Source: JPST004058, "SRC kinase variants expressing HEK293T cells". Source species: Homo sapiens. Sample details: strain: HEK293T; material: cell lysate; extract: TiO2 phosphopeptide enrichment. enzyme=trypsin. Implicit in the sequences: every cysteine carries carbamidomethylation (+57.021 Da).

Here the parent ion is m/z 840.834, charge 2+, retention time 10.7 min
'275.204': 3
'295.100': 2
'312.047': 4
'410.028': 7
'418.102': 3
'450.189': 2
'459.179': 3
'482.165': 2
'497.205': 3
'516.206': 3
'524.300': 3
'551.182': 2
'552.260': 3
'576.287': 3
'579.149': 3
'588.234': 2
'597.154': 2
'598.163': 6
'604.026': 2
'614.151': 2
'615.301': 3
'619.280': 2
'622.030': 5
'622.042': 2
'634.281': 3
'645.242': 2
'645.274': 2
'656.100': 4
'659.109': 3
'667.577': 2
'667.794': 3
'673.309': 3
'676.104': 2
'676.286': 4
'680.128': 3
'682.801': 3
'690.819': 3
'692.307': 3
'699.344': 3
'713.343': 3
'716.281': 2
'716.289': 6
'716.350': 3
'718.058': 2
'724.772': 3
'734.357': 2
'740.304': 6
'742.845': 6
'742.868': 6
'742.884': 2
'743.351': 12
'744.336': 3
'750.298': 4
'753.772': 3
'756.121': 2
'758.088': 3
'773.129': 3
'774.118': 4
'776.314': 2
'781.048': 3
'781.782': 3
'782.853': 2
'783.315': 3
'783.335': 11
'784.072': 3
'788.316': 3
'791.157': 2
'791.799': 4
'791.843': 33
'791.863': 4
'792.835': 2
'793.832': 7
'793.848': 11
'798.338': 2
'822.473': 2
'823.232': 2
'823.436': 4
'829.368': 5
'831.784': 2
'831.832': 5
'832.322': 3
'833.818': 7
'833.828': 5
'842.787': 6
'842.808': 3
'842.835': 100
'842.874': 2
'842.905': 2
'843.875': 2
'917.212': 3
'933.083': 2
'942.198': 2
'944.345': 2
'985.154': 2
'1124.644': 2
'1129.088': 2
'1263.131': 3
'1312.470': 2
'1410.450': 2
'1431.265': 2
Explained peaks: 275.204 = y2; 459.179 = b4; 516.206 = b5; 645.242 = b6; 716.281 = b7; 829.368 = b8; 552.260 = y4-H2O; 690.819 = y12-H3PO4++; 788.316 = y13-H2O++; 791.843 = precursor-H3PO4++; 831.832 = precursor-H2O++; 832.322 = precursor-NH3++
Suggested sequence: SDQQGEALDS[+79.9663]S[+79.9663]QKK 0.90
PTMs: phosphorylation on S10 and phosphorylation on S11; Monoisotopic mass: 1679.6441 Da; Share of listed intensity explained: 15%; Backbone bonds with an ion: 6 of 13; Protein: Leucine-rich repeat flightless-interacting protein 1 (LRRFIP1, Q32MZ4); Species: Homo sapiens; Precursor neutral mass: 1679.653 Da; Order taken from the database: S1-Q4, D9-Q12